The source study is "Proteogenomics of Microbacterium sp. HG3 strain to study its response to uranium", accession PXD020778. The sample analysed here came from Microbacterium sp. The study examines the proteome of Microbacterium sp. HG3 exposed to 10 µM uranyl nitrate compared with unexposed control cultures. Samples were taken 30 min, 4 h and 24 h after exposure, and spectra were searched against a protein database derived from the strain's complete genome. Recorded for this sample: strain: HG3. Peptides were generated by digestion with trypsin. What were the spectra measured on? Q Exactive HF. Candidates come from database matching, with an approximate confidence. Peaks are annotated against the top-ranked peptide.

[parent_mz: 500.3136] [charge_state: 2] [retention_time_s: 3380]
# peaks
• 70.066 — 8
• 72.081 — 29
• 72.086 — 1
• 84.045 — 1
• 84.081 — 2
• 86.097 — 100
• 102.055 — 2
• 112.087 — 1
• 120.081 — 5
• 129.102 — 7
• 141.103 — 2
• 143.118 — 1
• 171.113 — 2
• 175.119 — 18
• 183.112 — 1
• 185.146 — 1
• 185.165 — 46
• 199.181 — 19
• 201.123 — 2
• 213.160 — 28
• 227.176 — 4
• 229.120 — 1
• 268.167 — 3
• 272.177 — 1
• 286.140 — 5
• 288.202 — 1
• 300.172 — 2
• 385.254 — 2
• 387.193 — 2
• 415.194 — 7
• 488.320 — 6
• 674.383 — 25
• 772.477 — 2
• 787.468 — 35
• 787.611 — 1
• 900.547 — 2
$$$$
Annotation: V immonium (72.081) | E-H2O immonium (84.045) | L/I immonium (86.097) | E immonium (102.055) | R-NH3 immonium (112.087) | int LG-CO (143.118) | int LG (171.113) | y(1) (175.119) | int TV-H2O (183.112) | a(2) (185.165) | int LL-CO (199.181) | int TV (201.123) | b(2) (213.160) | int LL (227.176) | y(2) (288.202) | y(4) (488.320) | y(6) (674.383) | y(7) (787.468) | y(8) (900.547)
Candidate sequences:
#1 VLLGETVLR (very high)
Elemental formula: C45H82N12O13
Monoisotopic mass: 998.6124 Da
Bond coverage: 6 of 8
Stretches of unproven order: G4-E5, T6-V7